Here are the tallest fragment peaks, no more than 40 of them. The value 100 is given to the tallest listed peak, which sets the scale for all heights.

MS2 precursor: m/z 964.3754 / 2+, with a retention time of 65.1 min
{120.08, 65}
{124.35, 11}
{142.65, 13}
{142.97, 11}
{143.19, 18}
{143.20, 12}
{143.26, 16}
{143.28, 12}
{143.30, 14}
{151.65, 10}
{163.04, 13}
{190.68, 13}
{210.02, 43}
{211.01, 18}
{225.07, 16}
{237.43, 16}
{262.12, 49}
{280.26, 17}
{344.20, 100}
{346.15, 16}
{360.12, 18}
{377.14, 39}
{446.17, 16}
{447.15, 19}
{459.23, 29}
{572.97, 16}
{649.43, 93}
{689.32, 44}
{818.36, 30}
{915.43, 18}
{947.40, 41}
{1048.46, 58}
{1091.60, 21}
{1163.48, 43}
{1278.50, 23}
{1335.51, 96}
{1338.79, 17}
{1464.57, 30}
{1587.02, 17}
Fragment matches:
Imm-F 120.08
b2 262.12
y2 344.20
b3-NH3 360.12
b3 377.14
b4-H2O 446.17
b4-NH3 447.15
y3 459.23
y5 689.32
y6 818.36
y7 947.40
y8 1048.46
y9 1163.48
y10 1278.50
y11 1335.51
y12 1464.57
Ranking:
* FNDSEGDDTEETEDYR[Label:13C(6)] - 0.99
Elemental formula: C71[13C]6H108N20O38 | Calculated mass: 1926.7335 Da | Precursor mass error: +1.4 ppm | Explained intensity: 61% | Bond coverage: 12 of 15 | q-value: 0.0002 | Protein: Bcl-2-associated transcription factor 1 (BCLAF1, Q9NYF8) | Position in protein: 394-409

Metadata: The sample was taken from Homo sapiens. The study captures proteins bound to CGG repeat RNA inside cells to find regulators of repeat-associated non-AUG (RAN) translation in FXTAS. HEK293T cells were SILAC-labelled, with light cells expressing a PP7-tagged AUG-nLuc control RNA, medium cells a CGG100 repeat RNA and heavy cells a GGGGCC70 repeat RNA. Tagged RNAs were pulled down via FLAG-tagged PP7 coat protein under basal conditions or after thapsigargin-induced stress, in two independent experiments. Experimental condition: strain: HEK293T; material: cells; extract: FLAG pull-down of PP7-tagged RNA. Proteins were proteolysed with trypsin. Which instrument and fragmentation? Orbitrap Fusion and HCD.